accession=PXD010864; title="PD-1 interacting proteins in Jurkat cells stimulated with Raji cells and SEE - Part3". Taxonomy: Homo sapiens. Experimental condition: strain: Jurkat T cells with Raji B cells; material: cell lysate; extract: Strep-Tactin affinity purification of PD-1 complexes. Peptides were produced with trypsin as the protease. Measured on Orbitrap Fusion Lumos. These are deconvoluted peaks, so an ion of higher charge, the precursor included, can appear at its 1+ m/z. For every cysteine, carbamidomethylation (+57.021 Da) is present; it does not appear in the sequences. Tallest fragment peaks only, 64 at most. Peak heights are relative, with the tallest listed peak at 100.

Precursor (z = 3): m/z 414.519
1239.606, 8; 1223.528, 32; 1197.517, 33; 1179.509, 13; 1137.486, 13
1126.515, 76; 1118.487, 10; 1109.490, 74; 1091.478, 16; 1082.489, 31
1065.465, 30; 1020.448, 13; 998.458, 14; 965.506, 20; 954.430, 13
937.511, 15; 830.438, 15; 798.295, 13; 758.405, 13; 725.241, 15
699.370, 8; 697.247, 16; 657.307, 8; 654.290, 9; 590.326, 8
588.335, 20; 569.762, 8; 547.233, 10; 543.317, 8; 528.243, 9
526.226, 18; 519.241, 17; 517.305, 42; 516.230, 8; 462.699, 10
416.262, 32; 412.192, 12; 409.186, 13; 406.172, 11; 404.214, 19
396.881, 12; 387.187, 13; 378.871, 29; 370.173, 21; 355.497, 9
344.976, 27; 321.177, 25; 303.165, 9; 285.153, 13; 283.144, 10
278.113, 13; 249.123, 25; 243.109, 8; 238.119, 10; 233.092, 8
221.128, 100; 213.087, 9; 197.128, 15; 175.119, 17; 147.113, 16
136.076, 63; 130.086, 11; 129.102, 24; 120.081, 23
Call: DQNTVETLQR + a calcium ion in place of two protons (+37.947 Da) (site open) (confidence 90%)
From protein: Spectrin beta chain, non-erythrocytic 1 (SPTBN1, Q01082)
Protein positions: 1835-1844
Organism: Homo sapiens
Observed mass: 1240.535 Da
Fragment annotation:
ion	m/z
y1	175.119
y3	416.262
y4	517.305
a6	697.247
b6	725.241
y8	998.458
y9-17	1109.490
y9	1126.515